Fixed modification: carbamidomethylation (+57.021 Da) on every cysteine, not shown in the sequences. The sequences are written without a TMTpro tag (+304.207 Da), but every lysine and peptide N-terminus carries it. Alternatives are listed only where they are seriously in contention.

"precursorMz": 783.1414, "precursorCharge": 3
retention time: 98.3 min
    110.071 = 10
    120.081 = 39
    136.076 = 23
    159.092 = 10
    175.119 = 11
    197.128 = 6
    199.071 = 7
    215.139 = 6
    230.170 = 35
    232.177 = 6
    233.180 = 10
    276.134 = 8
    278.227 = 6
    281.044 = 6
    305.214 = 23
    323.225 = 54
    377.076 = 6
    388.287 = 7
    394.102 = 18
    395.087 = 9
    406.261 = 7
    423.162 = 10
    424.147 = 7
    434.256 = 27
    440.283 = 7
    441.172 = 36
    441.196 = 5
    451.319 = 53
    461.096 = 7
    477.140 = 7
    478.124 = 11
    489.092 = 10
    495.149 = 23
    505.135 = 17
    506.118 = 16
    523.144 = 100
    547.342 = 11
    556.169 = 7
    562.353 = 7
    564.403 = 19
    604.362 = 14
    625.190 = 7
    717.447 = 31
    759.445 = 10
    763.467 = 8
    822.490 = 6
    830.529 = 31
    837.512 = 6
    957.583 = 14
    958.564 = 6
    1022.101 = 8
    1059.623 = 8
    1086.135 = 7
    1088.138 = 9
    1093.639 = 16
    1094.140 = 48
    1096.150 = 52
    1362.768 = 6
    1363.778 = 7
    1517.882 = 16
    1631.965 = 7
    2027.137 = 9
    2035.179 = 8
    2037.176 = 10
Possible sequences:
1) ELGIIPTIIRDEELK	99%
Modified residues: only the fixed ones; Chemical formula: C94[13C]14H185N21[15N]4O31; Calculated monoisotopic mass: 2346.4019 Da; Precursor error: +0.2 ppm; Intensity explained: 26%; Cleavages seen: 8 of 14; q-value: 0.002
Interpreted peaks:
* 305.214 = intact tag
* 406.261 = a1
* 434.256 = b1
* 451.319 = y1
* 547.342 = b2
* 564.403 = y2
* 604.362 = b3
* 717.447 = b4
* 759.445 = y10++
* 763.467 = b11++
* 822.490 = y4
* 830.529 = b5
* 957.583 = y14++
* 1517.882 = y10

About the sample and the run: The sample is from Homo sapiens. Cleaved with trypsin. Tandem mass spectra were obtained on Orbitrap Exploris 480 by means of HCD fragmentation.